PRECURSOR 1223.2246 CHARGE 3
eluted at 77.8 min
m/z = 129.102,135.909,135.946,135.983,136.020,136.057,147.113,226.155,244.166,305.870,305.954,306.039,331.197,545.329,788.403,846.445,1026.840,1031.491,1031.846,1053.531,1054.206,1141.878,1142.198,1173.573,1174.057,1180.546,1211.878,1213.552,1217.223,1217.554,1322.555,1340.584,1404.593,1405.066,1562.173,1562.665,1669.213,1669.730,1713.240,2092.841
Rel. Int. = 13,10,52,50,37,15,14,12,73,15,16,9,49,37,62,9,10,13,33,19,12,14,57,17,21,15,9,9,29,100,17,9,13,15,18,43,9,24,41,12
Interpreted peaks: 147.11 is y1 | 244.17 is y2 | 331.20 is y3 | 545.33 is y5 | 788.40 is y15(2+) | 1322.56 is b12 | 1404.59 is b25(2+) | 1562.17 is b28(2+) | 129.10 is y1-H2O | 226.16 is y2-H2O | 1217.22 is p-H2O(3+) | 1217.55 is p-NH3(3+) | 1562.67 is b28(2+) 13C
Best candidate: EDMTRSTELGSDYYELSDSRGSAQESLDTISPK, 0.60

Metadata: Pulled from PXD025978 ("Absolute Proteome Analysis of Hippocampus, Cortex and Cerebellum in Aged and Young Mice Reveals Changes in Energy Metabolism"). Derived from Mus musculus. Conditions of this sample: strain: C57BL/10J; extract: SDS lysate, MED FASP LysC and trypsin digest. Proteolytic enzyme: trypsin. MS2 spectra: HCD, acquired on Q Exactive HF.